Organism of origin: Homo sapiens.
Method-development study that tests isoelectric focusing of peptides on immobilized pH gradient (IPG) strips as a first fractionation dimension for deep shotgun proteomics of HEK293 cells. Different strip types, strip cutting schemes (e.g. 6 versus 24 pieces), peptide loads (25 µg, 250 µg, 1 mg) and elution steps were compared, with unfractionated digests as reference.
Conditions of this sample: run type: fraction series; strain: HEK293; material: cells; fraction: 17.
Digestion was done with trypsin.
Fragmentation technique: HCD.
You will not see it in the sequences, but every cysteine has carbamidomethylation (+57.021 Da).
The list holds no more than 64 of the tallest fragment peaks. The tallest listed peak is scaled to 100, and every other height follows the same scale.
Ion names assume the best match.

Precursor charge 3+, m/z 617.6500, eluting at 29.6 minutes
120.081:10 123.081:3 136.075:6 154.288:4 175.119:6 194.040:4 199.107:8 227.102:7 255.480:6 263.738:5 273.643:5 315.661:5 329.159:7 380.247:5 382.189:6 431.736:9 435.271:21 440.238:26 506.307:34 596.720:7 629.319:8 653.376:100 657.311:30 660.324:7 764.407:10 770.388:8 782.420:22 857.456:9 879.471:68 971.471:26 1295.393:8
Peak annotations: {"175.12": "y1 +R", "435.27": "y3 +FL", "506.31": "y4 +A", "653.38": "y5 +F", "782.42": "y6 +E", "879.47": "y7 +P", "440.24": "y7++", "382.19": "b3 +PFH", "657.31": "b5 +FQ", "329.16": "b5++", "770.39": "b6 +I", "971.47": "b8 +SN", "764.41": "y6-H2O", "629.32": "a5", "199.11": "internal PE-CO", "227.10": "internal PE", "120.08": "immonium F"}
Proposed peptide: PFHFQISNPEFAFLR isolated at M+1
Confidence in the match: fairly high, 90%
Alternative assignments: none
Elemental formula: C90H124N22O21
Calculated monoisotopic mass: 1848.9311 Da
Backbone bonds with an ion: 9 of 14
Taxon: Homo sapiens